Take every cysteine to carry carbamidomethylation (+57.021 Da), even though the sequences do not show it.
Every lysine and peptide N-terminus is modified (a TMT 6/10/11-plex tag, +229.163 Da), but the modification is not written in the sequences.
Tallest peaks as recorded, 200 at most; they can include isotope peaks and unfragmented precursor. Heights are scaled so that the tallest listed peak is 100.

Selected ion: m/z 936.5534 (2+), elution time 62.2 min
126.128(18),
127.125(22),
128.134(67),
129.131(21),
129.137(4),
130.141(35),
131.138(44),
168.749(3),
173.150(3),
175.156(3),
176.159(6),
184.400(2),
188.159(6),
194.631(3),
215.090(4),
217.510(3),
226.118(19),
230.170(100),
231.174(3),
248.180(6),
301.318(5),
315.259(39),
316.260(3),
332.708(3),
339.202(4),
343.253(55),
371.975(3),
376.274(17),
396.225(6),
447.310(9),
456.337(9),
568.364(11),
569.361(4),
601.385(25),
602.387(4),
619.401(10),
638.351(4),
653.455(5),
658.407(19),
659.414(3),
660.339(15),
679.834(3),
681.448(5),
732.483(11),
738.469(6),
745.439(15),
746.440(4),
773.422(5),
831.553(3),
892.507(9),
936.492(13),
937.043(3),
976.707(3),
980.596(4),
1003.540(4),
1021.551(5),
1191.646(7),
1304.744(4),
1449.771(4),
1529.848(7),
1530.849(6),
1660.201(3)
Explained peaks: 376.274 y1 | 447.310 y2 | 601.385 y4 | 658.407 y5 | 745.439 y6 | 892.507 y7 | 1021.551 y8 | 1191.646 y10 | 1304.744 y11 | 1529.848 y13 | 343.253 b1 | 568.364 b3 | 681.448 b4 | 738.469 b5 | 980.596 b7 | 1003.540 y8-18 | 315.259 a1 | 653.455 a4 | 226.118 int PQ | 339.202 int PQL | 396.225 int PQLG | 638.351 int PQLGIE | 230.170 whole tag | 126.128 tag reporter | 127.125 tag reporter | 128.134 tag reporter | 129.131 tag reporter | 129.137 tag reporter | 130.141 tag reporter | 131.138 tag reporter | 231.174 whole tag isotope | 316.260 a1 isotope | 602.387 y4 isotope | 659.414 y5 isotope | 746.440 y6 isotope | 1530.849 y13 isotope
Ranking:
* LPQLGIEFSGPGAK (99%)
Modifications: only the fixed ones
Elemental formula: C81[13C]8H144N18[15N]2O23
Calculated monoisotopic mass: 1871.0922 Da
Intensity explained: 82%
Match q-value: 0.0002
Residues the ladder does not order: P2-Q3, P11-G12

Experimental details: The peptides result from digestion with trypsin.